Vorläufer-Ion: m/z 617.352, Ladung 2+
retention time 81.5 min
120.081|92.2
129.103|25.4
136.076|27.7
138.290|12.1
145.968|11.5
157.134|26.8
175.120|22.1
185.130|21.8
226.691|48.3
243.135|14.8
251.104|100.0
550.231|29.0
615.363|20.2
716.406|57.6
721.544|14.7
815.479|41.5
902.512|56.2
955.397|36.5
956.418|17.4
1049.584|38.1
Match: LAFSVTNNVIR (0.99)
PTMs: none | Chemical formula: C55H92N16O16 | Calculated mass: 1232.6877 Da | Protein: Nucleoporin NUP188 (NUP188, Q5SRE5) | Residues: 816-826 | Taxon: Homo sapiens | Neutral mass: 1232.689 Da | Order taken from the database: L1-A2, N7-I10
Annotation:
120.081,immonium F
716.406,y6
902.512,y8
815.479,y7
1049.584,y9
157.134,a2
175.120,y1
185.130,b2
615.363,y5

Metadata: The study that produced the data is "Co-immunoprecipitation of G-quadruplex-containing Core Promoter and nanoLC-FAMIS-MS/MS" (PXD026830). Sample species: Homo sapiens. The study asks how G-quadruplex structures in core promoter DNA influence transcription by identifying nuclear proteins that bind a biotin-labeled G4-forming core promoter DNA. Pull-downs with HEK293T nuclear extract were done with or without the G4-stabilizing ligand TMPyP4 (20 µM). Sample conditions: strain: HEK293T; material: nuclear extract; extract: pull-down with biotinylated G4-containing core promoter DNA; treatment: TMPyP4; dose: 20 µM. Digestion of the proteins employed trypsin. The mass spectrometer used was Orbitrap Exploris 480, with HCD as the fragmentation method.